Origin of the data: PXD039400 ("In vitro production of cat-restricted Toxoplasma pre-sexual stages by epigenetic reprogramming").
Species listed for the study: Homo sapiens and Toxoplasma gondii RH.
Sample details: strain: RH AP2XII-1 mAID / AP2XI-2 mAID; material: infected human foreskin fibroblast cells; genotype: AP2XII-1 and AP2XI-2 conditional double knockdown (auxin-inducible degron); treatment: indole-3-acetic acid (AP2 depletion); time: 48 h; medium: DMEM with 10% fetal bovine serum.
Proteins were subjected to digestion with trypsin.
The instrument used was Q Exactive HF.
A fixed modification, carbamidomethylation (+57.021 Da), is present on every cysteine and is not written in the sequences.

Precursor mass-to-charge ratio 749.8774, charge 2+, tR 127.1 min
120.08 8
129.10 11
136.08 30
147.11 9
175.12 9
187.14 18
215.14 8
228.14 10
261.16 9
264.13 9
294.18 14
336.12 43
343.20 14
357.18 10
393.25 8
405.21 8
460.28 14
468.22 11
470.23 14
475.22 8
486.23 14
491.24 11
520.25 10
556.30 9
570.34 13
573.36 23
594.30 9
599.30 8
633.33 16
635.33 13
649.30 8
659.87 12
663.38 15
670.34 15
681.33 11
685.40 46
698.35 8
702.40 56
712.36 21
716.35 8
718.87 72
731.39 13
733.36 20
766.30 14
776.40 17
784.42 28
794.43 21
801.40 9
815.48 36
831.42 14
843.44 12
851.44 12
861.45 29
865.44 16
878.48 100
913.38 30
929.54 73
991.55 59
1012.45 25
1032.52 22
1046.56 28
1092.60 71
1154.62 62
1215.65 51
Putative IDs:
1) YGDAYNLEIEAIK [0.99]
Molecular formula: C68H103N15O23 | Theoretical neutral mass: 1497.7351 Da | Mass error: +3.4 ppm | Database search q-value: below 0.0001
Fragment assignments: 129.10 -> y1-H2O | 136.08 -> immonium Y | 147.11 -> y1 | 336.12 -> b3 | 357.18 -> internal NLE | 460.28 -> y4 | 573.36 -> y5 | 702.40 -> y6 | 815.48 -> y7 | 929.54 -> y8 | 1092.60 -> y9
Probably co-isolated: TLQYLSQGNVVFK/2 at m/z 748.91, with 215.14 -> b2 | 294.18 -> y2 | 343.20 -> b3 | 393.25 -> y3 | 663.38 -> y6 | 878.48 -> y8 | 991.55 -> y9